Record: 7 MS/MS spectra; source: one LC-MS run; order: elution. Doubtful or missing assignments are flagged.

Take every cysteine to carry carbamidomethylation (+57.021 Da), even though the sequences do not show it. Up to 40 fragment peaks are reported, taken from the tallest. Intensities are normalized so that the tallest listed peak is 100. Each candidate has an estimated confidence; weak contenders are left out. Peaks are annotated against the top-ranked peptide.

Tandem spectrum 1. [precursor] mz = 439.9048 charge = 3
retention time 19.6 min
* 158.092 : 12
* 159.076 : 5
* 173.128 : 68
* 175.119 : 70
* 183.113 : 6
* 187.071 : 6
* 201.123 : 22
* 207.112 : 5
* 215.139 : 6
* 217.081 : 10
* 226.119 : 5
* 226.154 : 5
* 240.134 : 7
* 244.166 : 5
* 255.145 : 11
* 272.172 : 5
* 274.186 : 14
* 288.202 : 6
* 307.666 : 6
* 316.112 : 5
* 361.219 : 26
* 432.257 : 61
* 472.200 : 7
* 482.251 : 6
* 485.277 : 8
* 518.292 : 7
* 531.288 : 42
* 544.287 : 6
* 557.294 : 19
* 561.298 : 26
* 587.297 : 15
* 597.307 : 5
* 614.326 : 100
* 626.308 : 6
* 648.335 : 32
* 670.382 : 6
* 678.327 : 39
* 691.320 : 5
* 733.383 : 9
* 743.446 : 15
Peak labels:
y1 175.119
y2 274.186
y3 361.219
y4 432.257
y5 561.298
y6 648.335
b5 557.294
b6 670.382
y1-17 158.092
internal GEE 316.112
Suggested sequence: IKGEELSEASVR (high)
Precursor mass error: -0.8 ppm
Neutral mass: 1316.693 Da
Order taken from the database: I1-E5

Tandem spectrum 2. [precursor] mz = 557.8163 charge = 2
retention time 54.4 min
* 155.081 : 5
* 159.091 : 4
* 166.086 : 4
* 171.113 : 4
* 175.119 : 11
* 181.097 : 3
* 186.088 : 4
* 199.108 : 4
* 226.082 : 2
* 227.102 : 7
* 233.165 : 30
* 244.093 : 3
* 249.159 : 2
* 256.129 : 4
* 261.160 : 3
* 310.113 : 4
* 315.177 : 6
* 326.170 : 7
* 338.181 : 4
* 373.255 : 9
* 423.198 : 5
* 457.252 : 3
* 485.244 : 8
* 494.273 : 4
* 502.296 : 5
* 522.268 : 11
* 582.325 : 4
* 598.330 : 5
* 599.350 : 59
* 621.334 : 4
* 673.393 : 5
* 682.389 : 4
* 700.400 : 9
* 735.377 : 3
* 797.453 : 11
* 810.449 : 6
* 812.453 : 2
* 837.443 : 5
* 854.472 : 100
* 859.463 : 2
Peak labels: none made
Suggested sequence: no confident match
Neutral mass: 1113.618 Da

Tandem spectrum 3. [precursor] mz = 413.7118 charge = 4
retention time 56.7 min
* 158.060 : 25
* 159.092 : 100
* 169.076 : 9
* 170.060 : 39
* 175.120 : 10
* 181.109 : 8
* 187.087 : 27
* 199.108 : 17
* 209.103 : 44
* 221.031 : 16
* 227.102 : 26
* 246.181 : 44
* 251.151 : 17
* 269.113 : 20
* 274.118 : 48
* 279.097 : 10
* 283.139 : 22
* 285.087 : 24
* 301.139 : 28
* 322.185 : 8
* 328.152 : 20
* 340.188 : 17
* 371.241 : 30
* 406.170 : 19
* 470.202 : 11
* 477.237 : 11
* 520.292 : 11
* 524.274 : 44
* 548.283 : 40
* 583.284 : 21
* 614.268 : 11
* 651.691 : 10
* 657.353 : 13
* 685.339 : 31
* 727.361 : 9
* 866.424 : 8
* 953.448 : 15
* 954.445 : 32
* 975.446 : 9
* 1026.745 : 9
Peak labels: none made
Suggested sequence: unknown
Neutral mass: 1650.818 Da

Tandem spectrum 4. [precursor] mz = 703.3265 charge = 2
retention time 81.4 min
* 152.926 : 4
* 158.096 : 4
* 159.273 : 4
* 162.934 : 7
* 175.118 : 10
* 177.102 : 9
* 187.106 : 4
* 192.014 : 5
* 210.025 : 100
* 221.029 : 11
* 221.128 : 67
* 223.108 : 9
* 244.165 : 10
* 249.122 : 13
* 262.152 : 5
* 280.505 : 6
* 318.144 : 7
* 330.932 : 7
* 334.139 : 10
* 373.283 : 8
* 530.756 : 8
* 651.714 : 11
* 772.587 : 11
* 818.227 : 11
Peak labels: none made
Suggested sequence: unknown
Neutral mass: 1404.638 Da

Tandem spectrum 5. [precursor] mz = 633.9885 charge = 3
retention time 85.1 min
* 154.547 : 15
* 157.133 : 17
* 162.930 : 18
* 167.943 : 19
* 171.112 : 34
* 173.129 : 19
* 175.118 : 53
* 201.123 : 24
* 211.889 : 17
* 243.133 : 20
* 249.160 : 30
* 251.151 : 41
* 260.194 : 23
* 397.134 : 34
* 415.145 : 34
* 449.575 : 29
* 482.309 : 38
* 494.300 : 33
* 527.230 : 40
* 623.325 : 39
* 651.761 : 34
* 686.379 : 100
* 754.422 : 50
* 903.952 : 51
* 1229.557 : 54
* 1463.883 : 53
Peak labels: none made
Suggested sequence: none found
Neutral mass: 1898.944 Da

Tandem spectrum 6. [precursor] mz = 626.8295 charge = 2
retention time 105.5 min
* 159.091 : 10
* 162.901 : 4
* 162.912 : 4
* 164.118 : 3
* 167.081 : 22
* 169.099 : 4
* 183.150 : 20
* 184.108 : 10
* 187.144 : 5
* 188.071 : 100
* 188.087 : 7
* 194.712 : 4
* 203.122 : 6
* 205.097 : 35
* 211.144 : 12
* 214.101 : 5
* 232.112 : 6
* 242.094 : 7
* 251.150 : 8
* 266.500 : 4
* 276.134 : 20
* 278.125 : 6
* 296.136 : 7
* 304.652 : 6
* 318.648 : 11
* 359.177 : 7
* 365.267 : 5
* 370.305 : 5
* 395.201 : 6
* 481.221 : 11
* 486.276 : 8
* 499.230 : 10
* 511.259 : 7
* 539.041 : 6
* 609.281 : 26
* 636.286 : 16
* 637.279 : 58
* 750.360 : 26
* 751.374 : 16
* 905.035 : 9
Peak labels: none made
Suggested sequence: unidentified
Neutral mass: 1251.644 Da

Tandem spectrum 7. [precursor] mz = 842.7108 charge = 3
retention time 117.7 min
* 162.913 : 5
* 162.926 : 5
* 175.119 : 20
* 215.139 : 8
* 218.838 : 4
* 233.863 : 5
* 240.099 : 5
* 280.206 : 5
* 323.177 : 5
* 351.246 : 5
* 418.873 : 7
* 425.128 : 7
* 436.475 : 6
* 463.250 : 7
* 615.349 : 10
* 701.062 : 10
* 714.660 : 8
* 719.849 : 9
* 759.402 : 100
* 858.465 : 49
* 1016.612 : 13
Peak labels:
y1 175.119
y5 615.349
y7 759.402
y8 858.465
internal TL 215.139
Suggested sequence: CFGPSICCGEGIGCLVGSPETLR (very low); CFGPSICCGEGLGCLVGSPETLR (very low)
Neutral mass: 2525.111 Da

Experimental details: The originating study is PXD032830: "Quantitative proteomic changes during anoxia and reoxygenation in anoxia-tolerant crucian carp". The study asks how the proteome of the anoxia-tolerant crucian carp responds to anoxia and reoxygenation. Brain, heart and liver from fish kept in normoxia, five days of anoxia, or five days of anoxia plus one day of reoxygenation (six fish per group) were analysed by label-free proteomics. Sample details: organism: Carassius carassius. The proteins were cleaved with trypsin. The measurements were made on Q Exactive.